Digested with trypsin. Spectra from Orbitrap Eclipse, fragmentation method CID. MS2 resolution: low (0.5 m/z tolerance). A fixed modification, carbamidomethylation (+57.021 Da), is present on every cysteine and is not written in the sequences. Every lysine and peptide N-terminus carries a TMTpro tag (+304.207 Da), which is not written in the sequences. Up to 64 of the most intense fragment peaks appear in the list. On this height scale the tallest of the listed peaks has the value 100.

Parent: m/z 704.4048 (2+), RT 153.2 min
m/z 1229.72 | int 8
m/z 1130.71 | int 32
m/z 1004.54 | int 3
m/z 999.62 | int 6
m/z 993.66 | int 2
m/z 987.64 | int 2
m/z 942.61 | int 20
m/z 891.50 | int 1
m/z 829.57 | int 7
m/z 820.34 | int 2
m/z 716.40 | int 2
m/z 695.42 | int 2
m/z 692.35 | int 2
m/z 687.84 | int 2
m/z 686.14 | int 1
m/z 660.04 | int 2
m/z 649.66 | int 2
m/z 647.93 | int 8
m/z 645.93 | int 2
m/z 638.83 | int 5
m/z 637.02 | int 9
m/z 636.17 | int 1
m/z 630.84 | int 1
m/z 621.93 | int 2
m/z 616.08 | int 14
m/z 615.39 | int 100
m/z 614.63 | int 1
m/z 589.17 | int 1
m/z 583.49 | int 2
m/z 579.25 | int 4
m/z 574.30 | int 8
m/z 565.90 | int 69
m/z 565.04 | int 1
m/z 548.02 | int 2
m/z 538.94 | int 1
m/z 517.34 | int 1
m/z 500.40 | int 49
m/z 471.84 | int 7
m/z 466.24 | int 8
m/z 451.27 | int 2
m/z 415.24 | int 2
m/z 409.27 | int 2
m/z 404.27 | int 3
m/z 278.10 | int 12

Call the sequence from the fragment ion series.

The precursor's neutral mass is 1406.795 Da, given m/z 704.4048 and charge 2+.

y ladder, starting at 19.018 for water plus a proton, read from the C-terminus:
y2 278.10: +259.08 = tentatively C(+57.02) + V, or M + Q, order unknown
y4 466.24: +188.14 = tentatively G + M, or S + T, order unknown
y5 579.25: +113.01 = L/I
y6 692.35: +113.10 = L/I
y? 1004.54: +312.19 = possibly R + R
Gap from the last y ion to MH+: 403.26 = V with the terminal +304.21

Here is the b series, read from the N-terminus and starting from a proton (1.007):
b1 404.27: +403.26 = V with the terminal +304.21
b2 517.34: +113.07 = L/I
b4 716.40: +199.06 = tentatively A + Q, order unknown
b5 829.57: +113.17 = L/I
b6 942.61: +113.04 = L/I
b7 999.62: +57.01 = G
b8 1130.71: +131.09 = M
b9 1229.72: +99.01 = V
What remains between the final b ion and the whole peptide (MH+, less water)? 160.07 = C(+57.02)

These steps get as far as VL{199.06}LLGMVC, leaving the gaps open. I and L are not distinguished.

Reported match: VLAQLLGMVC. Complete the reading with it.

The gap of 199.06 is AQ, calculated 199.096.
The peptide's calculated mass is 1406.795 Da.

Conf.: 99%
Labelled peaks: {"y2": 278.10, "y4": 466.24, "y5": 579.25, "y6": 692.35, "y9": 1004.54, "b1": 404.27, "b2": 517.34, "b4": 716.40, "b5": 829.57, "b6": 942.61, "b7": 999.62, "b8": 1130.71, "b9": 1229.72}